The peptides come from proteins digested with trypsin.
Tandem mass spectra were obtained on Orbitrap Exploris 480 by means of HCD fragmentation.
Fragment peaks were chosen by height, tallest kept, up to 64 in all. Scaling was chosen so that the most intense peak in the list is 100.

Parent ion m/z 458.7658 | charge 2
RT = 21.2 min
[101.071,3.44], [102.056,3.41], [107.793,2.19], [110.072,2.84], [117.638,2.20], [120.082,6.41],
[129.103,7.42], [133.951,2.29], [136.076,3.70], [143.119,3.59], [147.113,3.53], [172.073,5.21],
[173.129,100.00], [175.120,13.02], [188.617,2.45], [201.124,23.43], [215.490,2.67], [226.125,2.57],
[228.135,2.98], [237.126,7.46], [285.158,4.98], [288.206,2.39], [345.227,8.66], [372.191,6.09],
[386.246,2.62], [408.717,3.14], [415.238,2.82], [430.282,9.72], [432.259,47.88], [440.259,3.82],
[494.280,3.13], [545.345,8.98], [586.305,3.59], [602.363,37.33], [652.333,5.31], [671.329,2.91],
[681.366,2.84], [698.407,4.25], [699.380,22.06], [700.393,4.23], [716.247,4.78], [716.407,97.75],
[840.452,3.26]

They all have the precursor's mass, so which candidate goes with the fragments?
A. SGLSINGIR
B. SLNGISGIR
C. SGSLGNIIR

Answer: B

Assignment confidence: 0.99
Annotation:
| m/z | ion |
|---|---|
| 173.129 | a2 |
| 716.407 | y7 |
| 432.259 | y4 |
| 602.363 | y6 |
| 201.124 | b2 |
| 699.380 | y7-NH3 |
| 175.120 | y1 |
| 545.345 | y5 |
| 345.227 | y3 |
| 372.191 | b4 |
| 172.073 | internal NG |
| 285.158 | internal LNG |
| 698.407 | y7-H2O |
| 228.135 | internal LN |
| 415.238 | y4-NH3 |
| 288.206 | y2 |